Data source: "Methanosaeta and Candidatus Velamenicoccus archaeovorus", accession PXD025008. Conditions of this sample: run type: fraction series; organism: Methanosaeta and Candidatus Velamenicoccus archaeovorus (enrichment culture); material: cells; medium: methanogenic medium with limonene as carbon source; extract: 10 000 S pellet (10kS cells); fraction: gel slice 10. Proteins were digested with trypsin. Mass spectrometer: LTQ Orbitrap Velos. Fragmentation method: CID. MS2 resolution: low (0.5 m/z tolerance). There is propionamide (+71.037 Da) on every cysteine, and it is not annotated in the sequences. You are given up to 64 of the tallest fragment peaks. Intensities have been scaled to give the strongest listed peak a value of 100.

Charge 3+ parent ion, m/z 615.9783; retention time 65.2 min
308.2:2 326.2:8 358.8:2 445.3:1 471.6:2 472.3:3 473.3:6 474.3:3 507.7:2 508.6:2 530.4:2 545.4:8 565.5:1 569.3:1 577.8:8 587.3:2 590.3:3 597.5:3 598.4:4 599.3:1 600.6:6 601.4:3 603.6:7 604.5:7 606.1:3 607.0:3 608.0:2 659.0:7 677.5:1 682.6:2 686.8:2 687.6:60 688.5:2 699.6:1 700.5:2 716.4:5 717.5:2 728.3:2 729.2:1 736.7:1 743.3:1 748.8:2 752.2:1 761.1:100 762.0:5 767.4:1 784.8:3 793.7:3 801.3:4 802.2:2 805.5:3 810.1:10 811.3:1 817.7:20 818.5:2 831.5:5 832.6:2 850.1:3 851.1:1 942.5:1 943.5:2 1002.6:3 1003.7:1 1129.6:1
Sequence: DPIFGVQFHPESIMTK
Probability: 99%
Formula: C85H128N20O24S
Monoisotopic mass: 1844.9131 Da
Precursor mass error: -0.0 ppm
Share of listed intensity explained: 59%
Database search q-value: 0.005
Residues the ladder does not order: V6-H9, P10-K16
Annotation: 805.5 [y7+]; 659.0 [y11++]; 687.6 [y12++ +G]; 761.1 [y13++ +F]; 817.7 [y14++ +I]; 577.8 [y15+++ +P]; 326.2 [b3+ +DPI]; 473.3 [b4+ +F]